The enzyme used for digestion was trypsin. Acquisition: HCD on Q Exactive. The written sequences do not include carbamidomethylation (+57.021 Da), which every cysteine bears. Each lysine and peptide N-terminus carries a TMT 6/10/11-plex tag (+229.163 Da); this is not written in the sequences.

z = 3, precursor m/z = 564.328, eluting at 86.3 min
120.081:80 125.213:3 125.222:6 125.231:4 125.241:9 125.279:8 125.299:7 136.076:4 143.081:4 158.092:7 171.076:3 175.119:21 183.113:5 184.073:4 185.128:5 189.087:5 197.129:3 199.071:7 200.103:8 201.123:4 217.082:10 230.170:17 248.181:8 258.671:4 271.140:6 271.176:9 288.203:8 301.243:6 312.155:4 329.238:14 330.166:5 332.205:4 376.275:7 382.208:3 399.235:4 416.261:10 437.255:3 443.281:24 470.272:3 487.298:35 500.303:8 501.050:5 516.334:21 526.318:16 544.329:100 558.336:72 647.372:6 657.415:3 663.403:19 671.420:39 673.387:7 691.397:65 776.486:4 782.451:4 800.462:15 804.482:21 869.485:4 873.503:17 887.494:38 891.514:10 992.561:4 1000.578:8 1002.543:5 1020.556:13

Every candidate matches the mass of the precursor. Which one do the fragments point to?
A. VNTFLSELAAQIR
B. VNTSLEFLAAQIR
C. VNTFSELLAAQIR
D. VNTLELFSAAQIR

VNTFLSELAAQIR, candidate A.

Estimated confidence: near certain
Interpreted peaks:
* 175.119 = y1
* 288.203 = y2
* 416.261 = y3
* 487.298 = y4
* 558.336 = y5
* 671.420 = y6
* 800.462 = y7
* 887.494 = y8
* 1000.578 = y9
* 329.238 = b1
* 443.281 = b2
* 544.329 = b3
* 691.397 = b4
* 804.482 = b5
* 891.514 = b6
* 1020.556 = b7
* 158.092 = y1-NH3
* 271.176 = y2-NH3
* 399.235 = y3-NH3
* 470.272 = y4-NH3
* 782.451 = y7-H2O
* 869.485 = y8-H2O
* 526.318 = b3-H2O
* 673.387 = b4-H2O
* 873.503 = b6-H2O
* 1002.543 = b7-H2O
* 301.243 = a1
* 516.334 = a3
* 663.403 = a4
* 776.486 = a5
* 992.561 = a7
* 143.081 = int. AA
* 183.113 = int. LS-H2O
* 185.128 = int. LA
* 189.087 = int. SE-CO
* 199.071 = int. SE-H2O
* 200.103 = int. AQ
* 201.123 = int. LS
* 217.082 = int. SE
* 271.140 = int. AAQ
* 312.155 = int. LSE-H2O
* 330.166 = int. LSE
* 120.081 = immonium F
* 230.170 = whole tag